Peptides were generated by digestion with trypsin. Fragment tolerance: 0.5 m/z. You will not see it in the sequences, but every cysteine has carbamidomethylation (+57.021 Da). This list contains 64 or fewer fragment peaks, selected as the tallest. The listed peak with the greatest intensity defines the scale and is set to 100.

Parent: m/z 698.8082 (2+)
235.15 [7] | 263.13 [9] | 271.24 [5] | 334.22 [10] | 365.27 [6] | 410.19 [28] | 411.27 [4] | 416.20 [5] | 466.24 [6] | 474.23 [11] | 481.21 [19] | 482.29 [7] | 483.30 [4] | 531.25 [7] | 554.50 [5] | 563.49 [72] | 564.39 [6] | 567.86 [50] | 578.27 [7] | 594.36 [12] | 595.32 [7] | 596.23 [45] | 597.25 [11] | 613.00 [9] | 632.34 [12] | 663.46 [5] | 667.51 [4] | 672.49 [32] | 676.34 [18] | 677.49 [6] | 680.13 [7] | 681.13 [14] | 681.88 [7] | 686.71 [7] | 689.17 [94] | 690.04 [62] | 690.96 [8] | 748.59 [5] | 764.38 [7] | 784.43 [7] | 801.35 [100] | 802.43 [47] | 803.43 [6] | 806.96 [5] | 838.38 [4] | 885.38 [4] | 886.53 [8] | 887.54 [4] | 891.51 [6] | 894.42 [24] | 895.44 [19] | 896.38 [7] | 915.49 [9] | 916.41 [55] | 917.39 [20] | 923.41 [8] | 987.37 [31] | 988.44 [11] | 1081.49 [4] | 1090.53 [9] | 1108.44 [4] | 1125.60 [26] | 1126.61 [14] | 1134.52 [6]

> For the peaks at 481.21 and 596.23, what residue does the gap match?
The spacing of 115.02 matches aspartate (D), whose residue mass is 115.03.

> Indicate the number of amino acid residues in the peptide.
12 residues long.

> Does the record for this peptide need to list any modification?
None.

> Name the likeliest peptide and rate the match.
DFFADPTENANR
Match probability: 0.99
Also possible: none in contention

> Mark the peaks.
474.23 y4 | 801.35 y7 | 916.41 y8 | 987.37 y9 | 1134.52 y10 | 567.86 y10^2 | 263.13 b2 | 410.19 b3 | 481.21 b4 | 596.23 b5 | 923.41 b8 | 1108.44 b10 | 271.24 y2-18 | 784.43 y7-17 | 632.34 y11-18^2 | 578.27 b5-18 | 1090.53 b10-18 | 235.15 a2 | 411.27 b3+i | 482.29 b4+i | 597.25 b5+i | 802.43 y7+i | 917.39 y8+i | 988.44 y9+i

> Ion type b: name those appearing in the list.
b2, b3, b4, b5, b8 and b10.

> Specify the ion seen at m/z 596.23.
What appears at m/z 596.23 is b5, namely the first 5 residues (DFFAD), charge 1+.

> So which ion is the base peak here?
At m/z 801.35: y7, corresponding to the last 7 residues (PTENANR), charge 1+.

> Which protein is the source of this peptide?
Oligomycin sensitivity conferral protein (CGI_10018683, K1RG04), residues 849 to 860 (other genes whose proteins hold it: 3).